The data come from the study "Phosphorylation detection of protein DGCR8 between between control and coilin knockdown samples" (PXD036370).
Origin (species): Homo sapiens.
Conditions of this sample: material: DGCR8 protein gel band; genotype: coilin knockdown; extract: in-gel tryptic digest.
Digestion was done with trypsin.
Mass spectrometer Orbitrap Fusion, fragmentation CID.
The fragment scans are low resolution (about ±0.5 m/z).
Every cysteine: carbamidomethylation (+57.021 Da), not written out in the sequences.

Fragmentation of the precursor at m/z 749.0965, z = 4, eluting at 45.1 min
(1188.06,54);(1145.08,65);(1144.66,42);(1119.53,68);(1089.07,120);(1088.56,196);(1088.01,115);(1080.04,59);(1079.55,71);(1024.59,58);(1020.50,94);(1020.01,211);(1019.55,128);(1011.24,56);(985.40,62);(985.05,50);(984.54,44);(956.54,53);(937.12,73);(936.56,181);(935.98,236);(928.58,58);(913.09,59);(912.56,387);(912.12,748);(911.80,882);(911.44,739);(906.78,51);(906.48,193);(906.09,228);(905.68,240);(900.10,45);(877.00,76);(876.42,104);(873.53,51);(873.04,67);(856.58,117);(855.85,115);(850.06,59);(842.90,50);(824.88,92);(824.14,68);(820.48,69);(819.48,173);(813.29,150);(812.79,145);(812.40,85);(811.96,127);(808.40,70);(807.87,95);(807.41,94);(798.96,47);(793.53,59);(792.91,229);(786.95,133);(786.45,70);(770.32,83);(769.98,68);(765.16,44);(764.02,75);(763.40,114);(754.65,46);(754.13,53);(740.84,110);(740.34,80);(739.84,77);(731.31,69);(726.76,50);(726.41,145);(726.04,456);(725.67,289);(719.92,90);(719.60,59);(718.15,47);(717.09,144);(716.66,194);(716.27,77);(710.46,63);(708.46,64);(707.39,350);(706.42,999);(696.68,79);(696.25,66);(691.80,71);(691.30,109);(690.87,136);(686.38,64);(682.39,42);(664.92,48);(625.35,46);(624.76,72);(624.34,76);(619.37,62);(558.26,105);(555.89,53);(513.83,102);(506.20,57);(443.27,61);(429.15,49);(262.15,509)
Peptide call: (pyro)-QTSEEKPKDSEELEYFNHISIEDSR
How sure: firm
Calculated mass: 2992.3574 Da
Bonds covered: 14 of 24
Source protein: Microprocessor complex subunit DGCR8 (DGCR8, Q8WYQ5)
Observed mass: 2992.357 Da
Assignments: 262.15 = y2 | 429.15 = b4 | 506.20 = y4 | 513.83 = b9++ | 558.26 = b5 | 619.37 = y5 | 690.87 = y11++ | 706.42 = y6 | 707.39 = y6 isotope | 726.04 = b18+++ | 770.32 = y19+++ | 807.41 = b14++ | 811.96 = y13++ | 819.48 = y7 | 820.48 = y7 isotope | 855.85 = y21+++ | 876.42 = y14++ | 911.44 = b8 | 956.54 = y8 | 984.54 = y16++ | 1019.55 = b17++ | 1088.01 = b18++ | 1144.66 = b19++ | 1188.06 = b20++